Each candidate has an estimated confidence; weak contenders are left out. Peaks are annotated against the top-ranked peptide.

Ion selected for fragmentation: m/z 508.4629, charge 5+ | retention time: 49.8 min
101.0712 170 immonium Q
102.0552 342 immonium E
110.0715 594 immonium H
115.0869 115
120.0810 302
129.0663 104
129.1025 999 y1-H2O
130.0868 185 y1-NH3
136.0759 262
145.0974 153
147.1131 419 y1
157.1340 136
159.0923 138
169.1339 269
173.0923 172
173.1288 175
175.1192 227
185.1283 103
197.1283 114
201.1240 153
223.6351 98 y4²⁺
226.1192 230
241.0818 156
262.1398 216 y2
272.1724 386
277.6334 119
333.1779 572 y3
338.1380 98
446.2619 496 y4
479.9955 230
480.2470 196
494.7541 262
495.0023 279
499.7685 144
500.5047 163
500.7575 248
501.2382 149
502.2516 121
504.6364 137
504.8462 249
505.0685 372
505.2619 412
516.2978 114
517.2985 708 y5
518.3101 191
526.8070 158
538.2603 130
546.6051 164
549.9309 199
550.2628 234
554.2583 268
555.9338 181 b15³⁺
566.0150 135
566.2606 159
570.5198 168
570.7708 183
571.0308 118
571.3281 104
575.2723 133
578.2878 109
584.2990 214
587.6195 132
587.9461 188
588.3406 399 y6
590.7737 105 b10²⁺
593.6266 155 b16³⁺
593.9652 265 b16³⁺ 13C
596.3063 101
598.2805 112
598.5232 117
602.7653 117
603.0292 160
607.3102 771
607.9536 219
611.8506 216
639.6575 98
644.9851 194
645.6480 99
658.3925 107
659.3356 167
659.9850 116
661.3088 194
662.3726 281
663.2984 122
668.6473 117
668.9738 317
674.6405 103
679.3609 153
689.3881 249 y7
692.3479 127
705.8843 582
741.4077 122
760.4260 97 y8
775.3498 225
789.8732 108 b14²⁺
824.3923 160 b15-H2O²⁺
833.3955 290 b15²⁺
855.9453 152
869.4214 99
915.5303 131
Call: HQEENKGNDKPSTISLATAAIADK - 0.85; alternatively other - 0.15
Modified residues: none
Precursor error: +2.3 ppm
Intensity explained: 32%
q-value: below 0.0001
Order not shown by the fragments: H1-K10, P11-I14

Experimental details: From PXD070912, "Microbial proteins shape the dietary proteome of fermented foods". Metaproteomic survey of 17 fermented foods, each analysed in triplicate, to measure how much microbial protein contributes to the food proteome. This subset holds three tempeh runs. The sample: material: tempeh; extract: SDS lysate, S-Trap tryptic peptides. The peptides come from proteins digested with trypsin. Mass spectrometer Orbitrap Exploris 480, fragmentation HCD.